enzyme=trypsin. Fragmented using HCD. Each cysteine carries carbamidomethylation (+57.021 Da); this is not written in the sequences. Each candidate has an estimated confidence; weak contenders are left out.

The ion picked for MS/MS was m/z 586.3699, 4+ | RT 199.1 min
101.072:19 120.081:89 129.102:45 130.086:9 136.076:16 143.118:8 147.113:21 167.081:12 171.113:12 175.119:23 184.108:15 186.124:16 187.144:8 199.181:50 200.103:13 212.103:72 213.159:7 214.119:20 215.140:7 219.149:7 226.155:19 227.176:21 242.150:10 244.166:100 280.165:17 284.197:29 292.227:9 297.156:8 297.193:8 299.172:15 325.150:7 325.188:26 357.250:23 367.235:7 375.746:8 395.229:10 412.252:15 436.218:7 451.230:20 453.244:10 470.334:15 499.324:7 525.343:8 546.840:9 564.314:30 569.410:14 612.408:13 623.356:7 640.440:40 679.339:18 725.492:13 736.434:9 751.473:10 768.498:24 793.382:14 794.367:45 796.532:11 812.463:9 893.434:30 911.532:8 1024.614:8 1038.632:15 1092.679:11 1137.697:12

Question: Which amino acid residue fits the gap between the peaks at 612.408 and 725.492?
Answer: The observed gap, 113.084, agrees with the residue mass of leucine or isoleucine (L/I), 113.084.

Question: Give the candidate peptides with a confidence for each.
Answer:
1. LLGKVTIAQGGVLPNIQAVLLPK, firm

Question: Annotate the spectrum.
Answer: y_1 147.113; y_2 244.166; y_3 357.250; y_4 470.334; y_6 640.440; y_7 768.498; y_10 1092.679; y_10++ 546.840; b_2 227.176; b_3 284.197; b_6 612.408; b_7 725.492; b_8 796.532; b_11 1038.632; b_12 1137.697; y_1-H2O 129.102; y_1-NH3 130.086; y_2-H2O 226.155; y_7-NH3 751.473; a_2 199.181; int GGV 214.119; int QAV 299.172; int LPN 325.188; int GVLP 367.235; int PNIQ 453.244; int PNIQAV 623.356; imm Q 101.072